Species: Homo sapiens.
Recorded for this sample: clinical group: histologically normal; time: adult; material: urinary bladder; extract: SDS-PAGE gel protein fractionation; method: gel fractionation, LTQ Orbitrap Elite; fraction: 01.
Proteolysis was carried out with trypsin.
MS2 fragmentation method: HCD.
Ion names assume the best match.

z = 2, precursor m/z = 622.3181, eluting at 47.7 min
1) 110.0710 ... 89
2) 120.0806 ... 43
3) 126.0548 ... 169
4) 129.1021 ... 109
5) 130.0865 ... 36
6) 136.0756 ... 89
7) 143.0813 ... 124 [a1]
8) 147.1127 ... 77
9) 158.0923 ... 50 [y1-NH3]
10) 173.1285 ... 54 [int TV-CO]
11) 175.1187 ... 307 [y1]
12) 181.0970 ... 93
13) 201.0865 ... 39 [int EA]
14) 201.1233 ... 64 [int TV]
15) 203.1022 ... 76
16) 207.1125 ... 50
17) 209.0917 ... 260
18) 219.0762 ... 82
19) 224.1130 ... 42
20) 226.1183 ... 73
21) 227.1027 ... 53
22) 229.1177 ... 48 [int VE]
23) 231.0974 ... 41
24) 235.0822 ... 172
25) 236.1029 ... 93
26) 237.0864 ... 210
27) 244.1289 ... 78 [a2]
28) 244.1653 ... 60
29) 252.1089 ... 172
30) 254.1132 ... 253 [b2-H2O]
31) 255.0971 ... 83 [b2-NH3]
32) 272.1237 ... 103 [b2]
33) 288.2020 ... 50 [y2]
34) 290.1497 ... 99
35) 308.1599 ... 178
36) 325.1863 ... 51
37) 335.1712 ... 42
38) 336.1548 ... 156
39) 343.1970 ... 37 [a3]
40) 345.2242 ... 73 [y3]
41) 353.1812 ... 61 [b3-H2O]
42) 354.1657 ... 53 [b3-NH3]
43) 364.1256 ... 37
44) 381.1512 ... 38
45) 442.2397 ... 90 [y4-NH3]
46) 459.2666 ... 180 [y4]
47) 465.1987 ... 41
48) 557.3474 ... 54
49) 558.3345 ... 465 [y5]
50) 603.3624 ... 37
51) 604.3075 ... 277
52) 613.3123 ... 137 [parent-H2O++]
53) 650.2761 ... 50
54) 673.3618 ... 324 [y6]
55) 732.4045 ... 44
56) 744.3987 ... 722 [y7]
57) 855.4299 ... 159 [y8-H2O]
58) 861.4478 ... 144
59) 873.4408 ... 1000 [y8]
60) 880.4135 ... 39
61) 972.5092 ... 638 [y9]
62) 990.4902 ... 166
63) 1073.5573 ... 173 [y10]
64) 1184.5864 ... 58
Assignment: (ac)-QTVEADVNGLR
ID confidence: 0.99
Elemental formula: C51H86N16O20 | Calculated mass: 1242.6204 Da | Bond coverage: 10 of 10 | Protein: Keratin, type I cytoskeletal 16 (KRT16, P08779) | Location: 214-224